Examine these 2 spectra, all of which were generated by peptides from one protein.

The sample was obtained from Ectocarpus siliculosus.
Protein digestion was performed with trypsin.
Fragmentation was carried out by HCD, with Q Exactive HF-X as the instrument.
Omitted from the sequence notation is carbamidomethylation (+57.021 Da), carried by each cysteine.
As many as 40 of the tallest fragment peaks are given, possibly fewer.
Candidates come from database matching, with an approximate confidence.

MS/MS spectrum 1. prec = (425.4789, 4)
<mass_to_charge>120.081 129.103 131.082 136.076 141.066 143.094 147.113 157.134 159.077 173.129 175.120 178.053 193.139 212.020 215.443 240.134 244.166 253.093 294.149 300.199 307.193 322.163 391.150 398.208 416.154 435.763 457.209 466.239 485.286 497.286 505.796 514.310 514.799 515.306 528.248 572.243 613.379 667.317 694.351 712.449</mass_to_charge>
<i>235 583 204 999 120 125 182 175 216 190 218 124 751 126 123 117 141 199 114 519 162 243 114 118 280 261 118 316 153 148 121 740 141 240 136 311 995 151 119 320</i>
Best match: YDHVGVGTGTVVNRPK
Estimated confidence: near certain
Peaks accounted for:
129.103	y1-H2O
131.082	GT-CO internal
136.076	imm. Y
141.066	GT-H2O internal
147.113	y1
159.077	GT internal
244.166	y2
253.093	DH internal
307.193	y5 2+
416.154	b3
435.763	y8 2+
497.286	y4-NH3
505.796	y10-H2O 2+
514.310	y4
514.799	y10 2+
572.243	b5
613.379	y5
712.449	y6

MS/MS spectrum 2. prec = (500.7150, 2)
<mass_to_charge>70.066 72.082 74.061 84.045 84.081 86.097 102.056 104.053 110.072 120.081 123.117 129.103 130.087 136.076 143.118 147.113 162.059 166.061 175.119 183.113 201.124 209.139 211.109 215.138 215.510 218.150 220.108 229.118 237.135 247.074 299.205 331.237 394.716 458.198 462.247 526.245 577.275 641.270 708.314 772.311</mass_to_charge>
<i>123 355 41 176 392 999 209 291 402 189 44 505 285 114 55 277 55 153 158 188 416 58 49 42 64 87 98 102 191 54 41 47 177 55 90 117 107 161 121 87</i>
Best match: EVMDGFM(ox)R
Estimated confidence: near certain
Peaks accounted for:
72.082	imm. V
84.045	imm. E-H2O
102.056	a1
104.053	imm. M
120.081	imm. F
175.119	y1
201.124	a2
211.109	b2-H2O
229.118	b2
462.247	y4-CH4SO
526.245	y4
577.275	y5-CH4SO
641.270	y5
708.314	y6-CH4SO
772.311	y6

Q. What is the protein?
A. Geranylgeranyl diphosphate reductase, chloroplastic (GGR, D7FRX5).

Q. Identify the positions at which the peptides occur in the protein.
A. EVMDGFMR (146-153), YDHVGVGTGTVVNRPK (269-284).

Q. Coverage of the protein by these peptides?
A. covered=24; length=474 residues; coverage=5%